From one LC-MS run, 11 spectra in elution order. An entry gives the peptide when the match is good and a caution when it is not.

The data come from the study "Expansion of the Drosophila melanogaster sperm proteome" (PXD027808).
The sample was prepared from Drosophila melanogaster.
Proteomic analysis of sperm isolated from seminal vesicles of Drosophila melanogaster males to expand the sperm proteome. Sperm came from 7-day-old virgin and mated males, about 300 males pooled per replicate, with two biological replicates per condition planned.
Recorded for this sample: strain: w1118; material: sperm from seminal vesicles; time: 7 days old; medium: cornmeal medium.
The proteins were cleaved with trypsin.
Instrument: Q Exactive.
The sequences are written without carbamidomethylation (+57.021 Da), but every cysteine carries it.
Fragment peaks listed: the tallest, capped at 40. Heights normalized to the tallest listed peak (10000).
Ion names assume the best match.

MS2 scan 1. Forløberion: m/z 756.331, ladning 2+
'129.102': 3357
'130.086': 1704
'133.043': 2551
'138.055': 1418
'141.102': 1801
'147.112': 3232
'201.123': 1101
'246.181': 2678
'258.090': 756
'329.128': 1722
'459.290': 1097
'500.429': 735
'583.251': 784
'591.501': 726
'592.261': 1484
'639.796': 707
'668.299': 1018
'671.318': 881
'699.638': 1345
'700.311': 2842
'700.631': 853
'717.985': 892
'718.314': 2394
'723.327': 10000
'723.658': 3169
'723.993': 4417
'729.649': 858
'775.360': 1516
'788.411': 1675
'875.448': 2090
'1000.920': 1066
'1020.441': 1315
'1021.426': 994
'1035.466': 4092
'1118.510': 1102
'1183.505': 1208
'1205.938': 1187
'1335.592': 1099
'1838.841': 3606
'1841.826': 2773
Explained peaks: 129.102 y1-H2O, 130.086 y1-NH3, 133.043 imm. C(cam), 147.112 y1, 201.123 b2, 246.181 y2, 459.290 y4, 583.251 y10-NH3²⁺, 788.411 y7, 875.448 y8, 1035.466 y9, 1118.510 y10-CH4SO
Peptide call: ISEM[Oxidation]CSDDVNVVK - good
Mods: oxidation on M4
Bond coverage: 7 of 12
Species: Drosophila melanogaster

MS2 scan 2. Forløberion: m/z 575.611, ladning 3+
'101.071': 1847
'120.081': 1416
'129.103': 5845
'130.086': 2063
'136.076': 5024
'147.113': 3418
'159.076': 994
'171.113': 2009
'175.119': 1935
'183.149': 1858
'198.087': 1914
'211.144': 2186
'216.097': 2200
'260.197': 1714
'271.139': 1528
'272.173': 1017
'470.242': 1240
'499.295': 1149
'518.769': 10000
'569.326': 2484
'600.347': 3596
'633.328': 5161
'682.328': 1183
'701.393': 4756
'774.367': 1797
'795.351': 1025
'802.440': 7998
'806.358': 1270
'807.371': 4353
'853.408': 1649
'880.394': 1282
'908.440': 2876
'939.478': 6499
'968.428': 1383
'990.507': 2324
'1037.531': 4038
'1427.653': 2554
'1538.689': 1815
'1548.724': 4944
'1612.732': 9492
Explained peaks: 101.071 imm. Q, 129.103 y1-H2O, 130.086 y1-NH3, 136.076 imm. Y, 147.113 y1, 171.113 b2, 260.197 y2, 569.326 y5-CH4SO, 633.328 y5, 774.367 y14-CH4SO²⁺, 806.358 y14²⁺, 853.408 y7, 968.428 y8
Peptide call: LGQNSEKN[Deamidated]GYPM[Oxidation]EIK - good or LGQNSEKN[Deamidated]GYP[Oxidation]MEIK - speculative
Mods: deamidation on N8 and oxidation on M12
Bond coverage: 7 of 14
Species: Drosophila melanogaster

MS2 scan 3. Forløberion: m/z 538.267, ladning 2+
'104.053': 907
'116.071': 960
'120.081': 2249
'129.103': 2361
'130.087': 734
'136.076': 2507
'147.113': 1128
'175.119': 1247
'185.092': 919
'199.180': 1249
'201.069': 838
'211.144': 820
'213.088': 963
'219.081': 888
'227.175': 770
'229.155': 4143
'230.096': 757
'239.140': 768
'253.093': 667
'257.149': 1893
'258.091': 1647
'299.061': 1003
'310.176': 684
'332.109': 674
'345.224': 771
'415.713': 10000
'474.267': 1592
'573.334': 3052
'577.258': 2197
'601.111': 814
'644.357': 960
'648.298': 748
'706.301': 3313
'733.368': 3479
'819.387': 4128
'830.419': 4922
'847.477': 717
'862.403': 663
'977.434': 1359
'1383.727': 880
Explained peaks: 104.053 imm. M, 175.119 y1, 332.109 b3, 644.357 y6
Peptide call: SEDVAIGMPR via the M+1 peak - tentative

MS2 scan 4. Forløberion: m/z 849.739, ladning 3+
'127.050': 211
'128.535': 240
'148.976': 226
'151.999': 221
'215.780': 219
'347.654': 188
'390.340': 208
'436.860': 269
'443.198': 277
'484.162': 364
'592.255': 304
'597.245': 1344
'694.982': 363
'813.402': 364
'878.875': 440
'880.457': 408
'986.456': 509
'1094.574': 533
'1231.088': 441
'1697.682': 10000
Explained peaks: 347.654 b6²⁺, 484.162 b4, 597.245 b5, 880.457 y7
Peptide call: HCADIPTSQQNSIDVSQLNYQK via the M+1 peak - tentative

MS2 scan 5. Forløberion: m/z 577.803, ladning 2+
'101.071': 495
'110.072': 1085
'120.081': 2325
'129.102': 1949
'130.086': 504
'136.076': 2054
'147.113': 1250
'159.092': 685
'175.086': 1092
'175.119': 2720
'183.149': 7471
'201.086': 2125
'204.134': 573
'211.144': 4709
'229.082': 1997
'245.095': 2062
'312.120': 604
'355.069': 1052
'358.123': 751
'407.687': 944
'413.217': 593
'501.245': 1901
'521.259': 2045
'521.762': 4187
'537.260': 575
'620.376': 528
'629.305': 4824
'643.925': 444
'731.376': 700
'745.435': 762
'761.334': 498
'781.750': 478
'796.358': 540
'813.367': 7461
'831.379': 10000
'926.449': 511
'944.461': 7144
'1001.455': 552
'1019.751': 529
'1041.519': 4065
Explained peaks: 101.071 imm. Q, 136.076 imm. Y, 159.092 imm. W, 175.119 y1, 183.149 a2, 211.144 b2, 413.217 internal PLW[Oxidation], 501.245 y3, 521.259 y7²⁺, 629.305 y4, 831.379 y5, 944.461 y6, 1041.519 y7
Peptide call: LPLW[Oxidation]QYYR - good
Mods: oxidation on W4
Bond coverage: 6 of 7
Species: Drosophila melanogaster

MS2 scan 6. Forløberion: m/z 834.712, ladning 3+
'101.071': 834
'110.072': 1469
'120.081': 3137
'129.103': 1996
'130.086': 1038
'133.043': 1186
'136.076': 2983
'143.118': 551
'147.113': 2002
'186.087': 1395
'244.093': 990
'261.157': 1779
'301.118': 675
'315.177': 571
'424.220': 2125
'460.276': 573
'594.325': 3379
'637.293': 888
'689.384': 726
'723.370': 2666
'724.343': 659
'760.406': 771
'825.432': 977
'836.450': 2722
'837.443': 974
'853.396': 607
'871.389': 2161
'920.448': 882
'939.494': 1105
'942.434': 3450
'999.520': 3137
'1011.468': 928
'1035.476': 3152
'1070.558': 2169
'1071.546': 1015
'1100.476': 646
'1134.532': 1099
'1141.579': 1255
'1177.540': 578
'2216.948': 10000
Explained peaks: 110.072 imm. H, 120.081 imm. F, 129.103 a2, 130.086 y1-NH3, 133.043 imm. C(cam), 136.076 imm. Y, 147.113 y1, 244.093 internal AN[Deamidated]G, 261.157 y2, 424.220 y3, 594.325 y5, 637.293 b6, 723.370 y6, 836.450 y7, 853.396 b8-H2O, 871.389 b8, 942.434 b9, 999.520 y8, 1070.558 y9, 1141.579 y10
Peptide call: GVHDLDSFAN[Deamidated]GCSAAYIEGLYNK - good
Mods: deamidation on N10
Bond coverage: 12 of 22
Species: Drosophila melanogaster

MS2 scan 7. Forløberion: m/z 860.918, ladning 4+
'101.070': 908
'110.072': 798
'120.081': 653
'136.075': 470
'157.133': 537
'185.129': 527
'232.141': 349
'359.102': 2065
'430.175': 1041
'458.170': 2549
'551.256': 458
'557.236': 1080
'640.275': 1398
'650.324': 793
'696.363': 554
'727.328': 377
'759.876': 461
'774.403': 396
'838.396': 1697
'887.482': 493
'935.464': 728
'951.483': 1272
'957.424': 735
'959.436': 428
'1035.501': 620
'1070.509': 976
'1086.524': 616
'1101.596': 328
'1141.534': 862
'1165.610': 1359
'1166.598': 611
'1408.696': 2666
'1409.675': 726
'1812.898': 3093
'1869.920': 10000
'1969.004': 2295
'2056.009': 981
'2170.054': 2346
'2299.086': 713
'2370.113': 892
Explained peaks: 110.072 imm. H, 120.081 imm. F, 136.075 imm. Y, 157.133 internal LA-CO, 185.129 internal LA, 232.141 y2, 551.256 b5, 650.324 b6, 696.363 y6, 727.328 b13-H2O²⁺, 935.464 y17²⁺, 957.424 b8, 1070.509 b9, 1141.534 b10, 1812.898 y16, 1869.920 y17, 1969.004 y18, 2056.009 y19, 2170.054 y20, 2299.086 y21, 2370.113 y22
Peptide call: DNLHAVFCLAENSVGPNATRPDDIHTLYSGR via the M+1 peak - good
Mods: only the fixed ones
Bond coverage: 12 of 30
Species: Drosophila melanogaster

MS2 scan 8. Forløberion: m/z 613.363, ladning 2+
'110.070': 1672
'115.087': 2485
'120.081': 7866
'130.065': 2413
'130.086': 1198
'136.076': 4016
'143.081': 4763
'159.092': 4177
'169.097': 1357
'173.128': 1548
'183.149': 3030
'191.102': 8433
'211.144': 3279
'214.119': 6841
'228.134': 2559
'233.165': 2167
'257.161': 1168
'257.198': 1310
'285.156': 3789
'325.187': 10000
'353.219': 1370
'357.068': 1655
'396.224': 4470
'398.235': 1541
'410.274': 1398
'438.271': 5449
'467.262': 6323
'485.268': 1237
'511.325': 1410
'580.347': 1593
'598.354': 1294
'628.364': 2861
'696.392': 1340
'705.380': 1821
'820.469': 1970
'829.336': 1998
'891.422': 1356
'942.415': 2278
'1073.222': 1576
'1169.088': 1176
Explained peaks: 115.087 a2, 143.081 b2, 191.102 y2, 214.119 b3, 257.161 a4, 285.156 b4, 325.187 internal PLN, 398.235 b5, 438.271 internal LPLN, 467.262 b6-H2O, 485.268 b6, 580.347 b7-H2O, 598.354 b7, 628.364 y6
Peptide call: AAAALSLPLNITA - tentative or AAAALSLPINITA - tentative

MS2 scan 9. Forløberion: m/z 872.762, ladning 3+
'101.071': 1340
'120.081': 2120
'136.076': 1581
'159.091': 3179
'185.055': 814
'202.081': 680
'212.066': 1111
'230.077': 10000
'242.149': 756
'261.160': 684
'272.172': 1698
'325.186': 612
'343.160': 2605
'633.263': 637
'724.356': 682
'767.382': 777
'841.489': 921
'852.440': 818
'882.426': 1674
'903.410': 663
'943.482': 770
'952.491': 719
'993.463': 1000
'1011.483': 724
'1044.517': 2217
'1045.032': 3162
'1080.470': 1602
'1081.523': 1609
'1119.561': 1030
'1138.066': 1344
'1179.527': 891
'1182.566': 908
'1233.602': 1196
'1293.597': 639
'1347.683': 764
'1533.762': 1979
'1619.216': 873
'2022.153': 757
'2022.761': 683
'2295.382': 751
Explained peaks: 101.071 imm. Q, 136.076 imm. Y, 159.091 imm. W, 202.081 a2, 212.066 b2-H2O, 230.077 b2, 242.149 internal AGI, 272.172 y2, 343.160 b3, 767.382 y12²⁺, 841.489 y7, 852.440 y14²⁺, 943.482 y16-NH3²⁺, 1044.517 y18²⁺, 1119.561 y9, 1347.683 y11, 1533.762 y12
Peptide call: DNLWNAQAGIWLDYDLVNN[Deamidated]KPR - tentative or DNLWNAQAGIWLDYDLVN[Deamidated]NKPR - tentative

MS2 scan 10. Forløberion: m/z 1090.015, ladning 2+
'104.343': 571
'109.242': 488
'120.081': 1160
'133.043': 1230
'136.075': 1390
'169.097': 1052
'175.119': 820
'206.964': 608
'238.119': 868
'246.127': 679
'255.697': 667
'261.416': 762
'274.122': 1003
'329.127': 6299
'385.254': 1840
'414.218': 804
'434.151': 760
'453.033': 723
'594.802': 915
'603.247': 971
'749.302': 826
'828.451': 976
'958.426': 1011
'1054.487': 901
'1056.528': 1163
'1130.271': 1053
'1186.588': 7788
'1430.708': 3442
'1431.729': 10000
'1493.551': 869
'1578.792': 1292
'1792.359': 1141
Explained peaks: 120.081 imm. F, 133.043 imm. C(cam), 169.097 b2, 175.119 y1, 246.127 internal CL-CO, 274.122 internal CL, 329.127 b3, 385.254 y3, 434.151 internal CLC, 749.302 b6, 1186.588 y11, 1430.708 y13
Peptide call: PACLCFPFPTCGPAAFPLR - good
Mods: only the fixed ones
Bond coverage: 6 of 18

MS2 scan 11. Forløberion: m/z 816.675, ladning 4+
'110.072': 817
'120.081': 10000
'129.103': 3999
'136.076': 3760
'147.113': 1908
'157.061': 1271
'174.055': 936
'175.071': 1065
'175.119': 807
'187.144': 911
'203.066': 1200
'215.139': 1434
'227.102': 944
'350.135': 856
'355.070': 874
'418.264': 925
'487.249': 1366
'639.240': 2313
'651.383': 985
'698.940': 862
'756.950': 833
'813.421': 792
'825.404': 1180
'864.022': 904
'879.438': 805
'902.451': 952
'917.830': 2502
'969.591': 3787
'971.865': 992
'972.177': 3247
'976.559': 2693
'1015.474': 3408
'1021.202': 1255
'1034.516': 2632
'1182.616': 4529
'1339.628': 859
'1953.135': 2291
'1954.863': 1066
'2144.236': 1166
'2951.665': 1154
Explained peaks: 110.072 imm. H, 120.081 imm. F, 129.103 y1-H2O, 136.076 imm. Y, 147.113 y1, 175.071 a2, 187.144 internal LT-CO, 203.066 b2, 215.139 internal LT, 227.102 internal PE, 350.135 b3, 418.264 y4, 651.383 y18³⁺, 698.940 y13²⁺, 917.830 y25³⁺, 969.591 y9, 972.177 y26³⁺, 976.559 y18²⁺, 1021.202 y27³⁺
Peptide call: SDFYSFIHN[Deamidated]EAPELTDLSVKPEILVTGIK - tentative or SDFYSFIHNEAPELTDLSVKPEILVTGIK via the M+1 peak - speculative